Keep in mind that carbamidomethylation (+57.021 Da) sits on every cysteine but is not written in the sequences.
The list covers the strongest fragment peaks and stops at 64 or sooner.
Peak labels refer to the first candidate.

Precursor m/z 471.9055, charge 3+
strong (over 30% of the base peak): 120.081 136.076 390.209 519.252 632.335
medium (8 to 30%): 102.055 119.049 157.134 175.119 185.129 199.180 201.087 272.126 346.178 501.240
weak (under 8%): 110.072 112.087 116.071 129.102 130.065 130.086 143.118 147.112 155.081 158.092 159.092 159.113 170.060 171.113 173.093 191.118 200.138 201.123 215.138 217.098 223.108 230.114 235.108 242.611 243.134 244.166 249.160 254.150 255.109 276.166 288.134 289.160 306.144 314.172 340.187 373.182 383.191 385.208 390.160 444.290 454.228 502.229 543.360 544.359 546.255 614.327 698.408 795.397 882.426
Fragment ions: [(175.119, "y1 +R"), (289.160, "y2 +N"), (390.209, "y3 +T"), (519.252, "y4 +E"), (632.335, "y5 +L"), (795.397, "y6 +Y"), (882.426, "y7 +S"), (185.129, "b2 +LA"), (314.172, "b3 +E"), (385.208, "b4 +A"), (158.092, "y1-17"), (373.182, "y3-17"), (501.240, "y4-18"), (502.229, "y4-17"), (614.327, "y5-18"), (157.134, "a2"), (173.093, "int. AE-28"), (201.087, "int. AE"), (215.138, "int. LE-28"), (217.098, "int. FS-18"), (235.108, "int. FS"), (243.134, "int. LE"), (272.126, "int. AEA"), (288.134, "int. AFS-18"), (306.144, "int. AFS"), (102.055, "imm. E"), (112.087, "imm. R-17"), (120.081, "imm. F"), (136.076, "imm. Y")]
Potential peptides: {"LAEAFSYLETNR": "99%"}
Modifications: none
Elemental formula: C63H96N16O21
Calculated mass: 1412.6936 Da
Intensity explained: 74%
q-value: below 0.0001
Measured neutral mass: 1412.695 Da

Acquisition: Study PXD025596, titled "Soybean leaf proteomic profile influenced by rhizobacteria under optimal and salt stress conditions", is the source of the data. Organism of origin: Glycine max. Experimental condition: material: leaf; setting: growth chamber, vermiculite; time: 28 days after planting. Protease for the digest: trypsin. The instrument in this experiment was Q Exactive HF.